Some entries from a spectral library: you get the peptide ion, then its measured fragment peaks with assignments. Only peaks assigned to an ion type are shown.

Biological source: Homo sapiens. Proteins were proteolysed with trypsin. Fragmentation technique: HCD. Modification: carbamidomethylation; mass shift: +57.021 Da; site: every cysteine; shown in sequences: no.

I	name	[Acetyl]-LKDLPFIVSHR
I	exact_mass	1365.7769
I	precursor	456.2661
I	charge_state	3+
|m/z|intensidad|asignación|
|:---|:---|:---|
|110.071|4|H immonium|
|120.081|29|F immonium|
|128.106|7|a1|
|158.091|4|y1-17|
|175.119|14|y1|
|200.108|5|y3^2|
|201.124|7|int DL-28|
|217.133|11|int PF-28|
|229.119|3|int DL|
|245.128|6|int PF|
|249.643|8|y4^2|
|295.153|5|y2-17|
|305.183|9|b5^2|
|312.179|7|y2|
|326.174|3|int DLP|
|358.213|5|int LPF|
|378.720|2|b6^2|
|381.214|6|b3-18|
|399.210|62|y3|
|428.245|17|y7^2|
|494.301|6|b4-18|
|498.278|100|y4|
|512.308|25|b4|
|594.341|5|y5-17|
|609.364|8|b5|
|611.362|45|y5|
|756.427|16|b6|
|758.431|19|y6|
|855.485|22|y7|
Estimated confidence: firm

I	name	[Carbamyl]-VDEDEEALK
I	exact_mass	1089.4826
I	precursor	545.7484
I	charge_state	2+
|m/z|intensidad|asignación|
|:---|:---|:---|
|129.102|25|y1-18|
|130.086|18|y1-17|
|143.081|50|b1|
|147.113|39|y1|
|201.088|5|int EA|
|217.081|12|int DE-28|
|241.083|7|int EE-18|
|245.076|31|int DE|
|258.109|14|b2|
|259.093|8|int EE|
|260.196|26|y2|
|330.129|14|int EEA|
|331.234|37|y3|
|356.109|9|int EDE-18|
|360.103|18|int DED|
|374.118|25|int EDE|
|442.268|5|y4-18|
|445.156|25|int DEEA|
|460.275|20|y4|
|489.146|14|int DEDE|
|571.308|12|y5-18|
|589.318|24|y5|
|704.346|42|y6|
|815.375|15|y7-18|
|831.302|17|b7|
|833.390|29|y7|
|930.411|9|y8-18|
|948.414|100|y8|
Estimated confidence: firm

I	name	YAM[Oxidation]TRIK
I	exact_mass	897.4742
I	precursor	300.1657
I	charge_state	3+
|m/z|intensidad|asignación|
|:---|:---|:---|
|129.102|17|y1-18|
|130.086|14|y1-17|
|136.076|100|Y immonium|
|147.113|12|y1|
|207.113|6|a2|
|250.172|7|y4-18^2|
|259.176|1|y4^2|
|260.197|5|y2|
|323.689|3|y5-18^2|
|332.694|14|y5^2|
|336.214|29|y6-64^2|
|359.208|2|y6-18^2|
|368.213|24|y6^2|
|405.190|1|int M[Oxidation]TR|
|416.297|3|y3|
|476.228|4|int AM[Oxidation]TR|
|499.336|6|y4-18|
|500.320|3|y4-17|
|517.346|26|y4|
|600.382|8|y5-64|
|664.382|3|y5|
Estimated confidence: firm

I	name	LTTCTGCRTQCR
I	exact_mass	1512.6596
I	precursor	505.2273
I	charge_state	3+
|m/z|intensidad|asignación|
|:---|:---|:---|
|112.088|2|R-17 immonium|
|133.043|2|C(cam) immonium|
|175.120|7|y1|
|187.144|29|a2|
|197.128|7|b2-18|
|215.139|14|b2|
|234.091|2|int TC-28|
|262.086|4|int TC|
|298.176|3|b3-18|
|469.207|9|y7^2|
|519.733|16|y8^2|
|564.257|5|y4|
|599.748|27|y9^2|
|650.271|100|y10^2|
|691.789|6|y11-18^2|
|692.284|6|y11-17^2|
|700.795|66|y11^2|
|920.386|6|y7-17|
|1021.428|8|y8-17|
Estimated confidence: firm

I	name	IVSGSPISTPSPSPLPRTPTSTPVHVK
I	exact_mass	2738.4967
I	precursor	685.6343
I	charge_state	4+
|m/z|intensidad|asignación|
|:---|:---|:---|
|211.144|13|int PI|
|213.160|31|b2|
|280.166|14|int SPI-18|
|298.176|12|int SPI|
|383.240|18|y3|
|399.227|10|int PIST|
|444.245|13|b5|
|510.632|11|y14^3|
|523.287|9|b6-18|
|541.300|15|b6|
|571.993|19|y16^3|
|579.368|17|y5|
|633.358|8|y18^3|
|636.373|9|b7-18|
|654.385|9|b7|
|660.379|33|y12^2|
|723.405|20|b8-18|
|765.444|93|y14^2|
|808.961|24|y15^2|
|824.455|15|b9-18|
|828.452|10|b17-18^2|
|842.469|10|b9|
|848.987|10|y16-17^2|
|857.488|100|y16^2|
|901.004|24|y17^2|
|940.527|20|y18-18^2|
|949.530|99|y18^2|
|1000.059|8|y19^2|
|1008.540|10|b11-18|
|1026.561|9|b11|
|1034.561|8|y20-18^2|
|1043.578|25|y20^2|
Estimated confidence: firm